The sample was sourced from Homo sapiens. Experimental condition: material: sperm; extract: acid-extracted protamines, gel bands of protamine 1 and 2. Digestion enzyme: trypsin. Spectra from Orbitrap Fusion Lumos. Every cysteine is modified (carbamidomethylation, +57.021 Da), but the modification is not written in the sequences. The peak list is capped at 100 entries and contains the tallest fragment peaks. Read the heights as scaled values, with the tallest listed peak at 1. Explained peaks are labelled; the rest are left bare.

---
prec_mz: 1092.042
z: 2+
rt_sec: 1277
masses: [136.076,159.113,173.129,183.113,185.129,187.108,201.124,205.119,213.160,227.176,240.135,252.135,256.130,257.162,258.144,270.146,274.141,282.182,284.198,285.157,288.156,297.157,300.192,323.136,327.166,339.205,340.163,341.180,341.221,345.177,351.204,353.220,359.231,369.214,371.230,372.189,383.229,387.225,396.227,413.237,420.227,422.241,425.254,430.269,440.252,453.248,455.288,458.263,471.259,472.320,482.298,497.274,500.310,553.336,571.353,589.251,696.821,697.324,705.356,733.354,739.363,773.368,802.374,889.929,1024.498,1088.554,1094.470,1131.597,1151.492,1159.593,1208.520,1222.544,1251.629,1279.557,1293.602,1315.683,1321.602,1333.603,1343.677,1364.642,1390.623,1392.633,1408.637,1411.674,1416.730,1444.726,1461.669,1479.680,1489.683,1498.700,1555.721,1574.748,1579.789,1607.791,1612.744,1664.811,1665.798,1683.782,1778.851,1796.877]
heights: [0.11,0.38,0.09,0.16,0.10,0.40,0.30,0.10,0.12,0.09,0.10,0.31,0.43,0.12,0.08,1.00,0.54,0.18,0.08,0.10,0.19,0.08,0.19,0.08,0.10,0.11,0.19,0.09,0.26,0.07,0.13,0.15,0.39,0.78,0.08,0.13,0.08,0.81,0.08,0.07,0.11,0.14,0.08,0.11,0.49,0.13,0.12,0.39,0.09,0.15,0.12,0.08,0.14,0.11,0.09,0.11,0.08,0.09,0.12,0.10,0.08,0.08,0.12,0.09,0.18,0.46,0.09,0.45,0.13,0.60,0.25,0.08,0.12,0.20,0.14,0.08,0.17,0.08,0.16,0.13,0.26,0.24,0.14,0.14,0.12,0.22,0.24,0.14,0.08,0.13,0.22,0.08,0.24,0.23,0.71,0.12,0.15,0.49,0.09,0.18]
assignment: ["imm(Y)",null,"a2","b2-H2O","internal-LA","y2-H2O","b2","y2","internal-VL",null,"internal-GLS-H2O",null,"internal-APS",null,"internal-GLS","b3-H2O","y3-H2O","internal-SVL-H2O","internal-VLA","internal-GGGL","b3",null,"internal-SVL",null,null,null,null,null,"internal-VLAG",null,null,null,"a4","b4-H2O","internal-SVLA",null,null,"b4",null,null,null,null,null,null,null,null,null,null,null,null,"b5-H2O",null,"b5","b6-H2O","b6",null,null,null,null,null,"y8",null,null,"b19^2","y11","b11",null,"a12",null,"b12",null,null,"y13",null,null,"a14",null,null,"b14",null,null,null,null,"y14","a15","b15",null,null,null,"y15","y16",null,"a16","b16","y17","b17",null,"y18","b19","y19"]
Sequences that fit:
1. ISSVLAGGSCRAPSTYGGGLSVS	99%
Modifications: only the fixed ones
Elemental formula: C91H151N27O33S
Bonds covered: 17 of 22
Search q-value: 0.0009
Cleavage: one end was not made by the enzyme
Residues the ladder does not order: I1-S2, P13-S14, L20-S21, V22-S23